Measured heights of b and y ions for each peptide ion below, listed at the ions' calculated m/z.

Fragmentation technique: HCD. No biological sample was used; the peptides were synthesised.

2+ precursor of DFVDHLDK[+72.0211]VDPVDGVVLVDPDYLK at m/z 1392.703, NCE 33
147.113 8 y(1)
260.197 6 y(2)
263.103 7 b(2)
362.171 2 b(3)
423.260 17 y(3)
538.287 4 y(4)
614.257 27 b(5)
635.340 100 y(5)
727.341 21 b(6)
750.367 21 y(6)
812.878 6 b(14) 2+
842.368 22 b(7)
849.435 7 y(7)
862.412 2 b(15) 2+
962.519 10 y(8)
1042.484 24 b(8)
1061.588 6 y(9)
1141.552 24 b(9)
1217.678 9 y(11)
1256.579 42 b(10)
1452.701 3 b(12)
1528.826 11 y(14)
1567.728 6 b(13)
1624.749 3 b(14)
1643.853 3 y(15)

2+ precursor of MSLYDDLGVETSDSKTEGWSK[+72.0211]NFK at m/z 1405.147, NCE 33
147.113 25 y(1)
294.181 21 y(2)
408.224 54 y(3)
608.340 40 y(4)
695.372 100 y(5)
938.473 62 y(7)
1168.563 57 y(9)

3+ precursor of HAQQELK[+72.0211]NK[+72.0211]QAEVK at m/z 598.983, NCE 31
105.055 1 b(2) 2+
147.113 100 y(1)
209.103 9 b(2)
233.114 2 b(4) 2+
246.181 58 y(2)
297.635 9 b(5) 2+
337.162 6 b(3)
375.224 7 y(3)
444.743 1 y(7) 2+
446.261 17 y(4)
454.235 1 b(7) 2+
465.220 17 b(4)
544.801 9 y(8) 2+
574.320 12 y(5)
594.263 43 b(5)
601.343 1 y(9) 2+
611.315 9 b(9) 2+
675.344 1 b(10) 2+
707.347 31 b(6)
774.436 18 y(6)
793.923 7 y(12) 2+
824.918 1 b(13) 2+
888.479 42 y(7)
907.463 6 b(7)
1021.506 6 b(8)
1088.595 9 y(8)
1201.679 4 y(9)
1221.622 1 b(9)
1420.718 1 b(11)